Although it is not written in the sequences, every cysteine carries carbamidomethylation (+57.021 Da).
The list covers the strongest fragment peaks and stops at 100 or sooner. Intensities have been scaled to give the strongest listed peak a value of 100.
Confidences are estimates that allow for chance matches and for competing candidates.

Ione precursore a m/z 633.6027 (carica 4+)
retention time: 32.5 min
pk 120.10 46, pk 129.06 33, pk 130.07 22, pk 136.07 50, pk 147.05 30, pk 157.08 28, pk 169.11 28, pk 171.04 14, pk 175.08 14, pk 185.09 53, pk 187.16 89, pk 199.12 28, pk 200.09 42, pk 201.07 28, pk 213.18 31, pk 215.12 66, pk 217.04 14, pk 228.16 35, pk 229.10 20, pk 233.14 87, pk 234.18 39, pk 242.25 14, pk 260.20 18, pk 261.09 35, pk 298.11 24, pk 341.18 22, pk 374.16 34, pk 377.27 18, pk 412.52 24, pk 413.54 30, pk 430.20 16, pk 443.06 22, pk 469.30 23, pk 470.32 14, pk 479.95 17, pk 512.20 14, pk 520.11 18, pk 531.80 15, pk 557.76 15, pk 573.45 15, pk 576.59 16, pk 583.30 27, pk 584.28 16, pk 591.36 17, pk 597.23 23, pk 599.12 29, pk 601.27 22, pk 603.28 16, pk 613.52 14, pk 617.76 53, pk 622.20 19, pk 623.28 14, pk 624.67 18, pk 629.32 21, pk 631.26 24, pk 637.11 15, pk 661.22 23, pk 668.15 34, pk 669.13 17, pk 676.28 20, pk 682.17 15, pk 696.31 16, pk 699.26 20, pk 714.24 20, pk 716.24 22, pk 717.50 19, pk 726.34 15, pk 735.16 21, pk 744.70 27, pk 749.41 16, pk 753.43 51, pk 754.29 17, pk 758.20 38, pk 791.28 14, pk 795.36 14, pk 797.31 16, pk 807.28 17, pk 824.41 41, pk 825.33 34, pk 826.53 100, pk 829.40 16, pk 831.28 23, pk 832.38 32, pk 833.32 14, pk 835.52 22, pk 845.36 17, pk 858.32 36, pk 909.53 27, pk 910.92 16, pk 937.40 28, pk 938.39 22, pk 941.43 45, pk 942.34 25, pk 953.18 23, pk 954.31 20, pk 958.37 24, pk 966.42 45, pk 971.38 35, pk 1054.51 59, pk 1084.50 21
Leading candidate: M(ox)LLNILEAEHTDVVIAGLHVLSK
Confidence: secure, 99%
PTMs: oxidation on M1
Chemical formula: C113H191N29O34S
Monoisotopic mass: 2530.3829 Da
Precursor mass error: -0.5 ppm
Share of listed intensity explained: 18%
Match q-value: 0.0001
Protein: CLIP-associating protein (chb, Q9NBD7)
Position in protein: 1298-1320
Taxon: Drosophila melanogaster
Peaks accounted for: a(1) at 120.10; y(1)-H2O at 129.06; y(1) at 147.05; y(2)-NH3 at 217.04; a(2) at 233.14; b(2) at 261.09; b(3) at 374.16; y(9)++ at 469.30; y(5) at 583.30; b(5) at 601.27; y(7) at 753.43; y(7) 13C at 754.29; y(8) at 824.41; y(17)++ or b(17)-H2O++ at 909.53

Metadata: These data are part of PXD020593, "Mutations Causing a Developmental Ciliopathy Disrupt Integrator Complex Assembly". Organisms in this study: Drosophila melanogaster and Homo sapiens. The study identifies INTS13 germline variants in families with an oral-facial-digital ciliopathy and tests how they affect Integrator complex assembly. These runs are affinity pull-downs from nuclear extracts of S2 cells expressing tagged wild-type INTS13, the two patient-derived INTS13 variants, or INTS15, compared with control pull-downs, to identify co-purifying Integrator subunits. Experimental condition: strain: S2. The protein sample was treated with trypsin for digestion. The experiment used Orbitrap Fusion as its mass spectrometer. Fragment tolerance: 0.5 m/z.